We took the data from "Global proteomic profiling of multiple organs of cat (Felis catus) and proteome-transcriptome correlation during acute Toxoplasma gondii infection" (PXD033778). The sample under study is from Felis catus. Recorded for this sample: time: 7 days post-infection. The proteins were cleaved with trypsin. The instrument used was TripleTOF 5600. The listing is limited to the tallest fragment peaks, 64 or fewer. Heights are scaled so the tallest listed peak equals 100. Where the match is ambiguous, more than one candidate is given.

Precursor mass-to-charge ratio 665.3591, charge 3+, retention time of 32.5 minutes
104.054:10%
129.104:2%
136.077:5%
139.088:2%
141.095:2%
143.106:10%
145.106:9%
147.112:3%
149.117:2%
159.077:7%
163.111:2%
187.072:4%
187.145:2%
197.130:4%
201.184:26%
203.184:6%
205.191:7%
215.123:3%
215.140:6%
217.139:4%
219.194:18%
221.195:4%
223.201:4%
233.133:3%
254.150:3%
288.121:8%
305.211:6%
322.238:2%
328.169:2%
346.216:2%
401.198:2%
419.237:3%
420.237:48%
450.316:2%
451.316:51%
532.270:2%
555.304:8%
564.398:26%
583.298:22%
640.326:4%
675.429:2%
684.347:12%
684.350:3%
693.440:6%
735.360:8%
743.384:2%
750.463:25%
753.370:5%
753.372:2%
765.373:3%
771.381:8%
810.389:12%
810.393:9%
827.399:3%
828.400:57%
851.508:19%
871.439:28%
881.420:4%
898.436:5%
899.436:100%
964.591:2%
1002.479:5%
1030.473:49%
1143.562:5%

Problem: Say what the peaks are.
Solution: 451.316 [y1 +K[iTRAQ8plex]] | 564.398 [y2 +L] | 693.440 [y3 +E] | 750.463 [y4 +G] | 851.508 [y5 +T] | 964.591 [y6 +L] | 420.237 [b1 +[iTRAQ8plex]-D] | 583.298 [b2 +Y] | 684.350 [b3 +T] | 771.381 [b4 +S] | 828.400 [b5 +G] | 899.436 [b6 +A] | 1030.473 [b7 +M] | 1143.562 [b8 +L] | 675.429 [y3-H2O] | 753.372 [b4-H2O] | 810.393 [b5-H2O] | 881.420 [b6-H2O] | 555.304 [a2] | 743.384 [a4] | 871.439 [a6] | 1002.479 [a7] | 159.077 [internal TG] | 187.072 [internal GE] | 215.140 [internal LT] | 401.198 [internal LTGE] | 104.054 [imm M] | 136.077 [imm Y] | 305.211 [tag ion]

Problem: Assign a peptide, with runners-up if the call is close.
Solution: [iTRAQ8plex]-DYTSGAMLTGELK[iTRAQ8plex]
Probability: 99%

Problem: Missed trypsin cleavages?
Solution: Zero.

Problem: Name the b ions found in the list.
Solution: b1, b2, b3, b4, b5, b6, b7 and b8.

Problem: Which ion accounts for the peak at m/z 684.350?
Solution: Peak m/z 684.350 -> b3: the first 3 residues (DYT), charge 1+.

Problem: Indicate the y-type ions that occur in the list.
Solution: y1, y2, y3, y4, y5 and y6.